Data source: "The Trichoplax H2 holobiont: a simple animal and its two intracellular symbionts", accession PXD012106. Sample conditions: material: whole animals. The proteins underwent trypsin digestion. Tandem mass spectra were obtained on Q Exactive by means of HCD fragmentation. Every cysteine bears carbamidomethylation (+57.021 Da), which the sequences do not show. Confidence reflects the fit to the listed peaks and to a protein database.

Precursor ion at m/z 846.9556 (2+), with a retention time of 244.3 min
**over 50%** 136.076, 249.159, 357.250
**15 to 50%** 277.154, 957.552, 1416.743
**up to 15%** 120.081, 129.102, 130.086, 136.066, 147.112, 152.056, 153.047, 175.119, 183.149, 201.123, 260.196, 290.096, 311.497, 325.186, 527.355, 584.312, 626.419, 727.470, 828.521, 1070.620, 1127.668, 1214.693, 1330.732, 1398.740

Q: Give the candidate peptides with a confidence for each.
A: YISDSGIETTVGIPLK
Confidence: 0.99

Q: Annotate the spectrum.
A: 129.10 = y1-H2O | 130.09 = y1-NH3 | 136.08 = imm. Y | 147.11 = y1 | 201.12 = internal IS | 249.16 = a2 | 260.20 = y2 | 277.15 = b2 | 290.10 = internal SDS | 357.25 = y3 | 527.36 = y5 | 626.42 = y6 | 727.47 = y7 | 828.52 = y8 | 957.55 = y9 | 1127.67 = y11 | 1214.69 = y12 | 1398.74 = y14-H2O | 1416.74 = y14

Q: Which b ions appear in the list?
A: b2.

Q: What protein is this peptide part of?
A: Prominin-1 (TRIADDRAFT_58607, B3S359, Trichoplax adhaerens), residues 248 to 263.

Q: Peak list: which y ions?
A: y1, y2, y3, y5, y6, y7, y8, y9, y11, y12 and y14.

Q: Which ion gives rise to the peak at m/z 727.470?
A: m/z 727.470 is y7: the last 7 residues (TVGIPLK), charge 1+.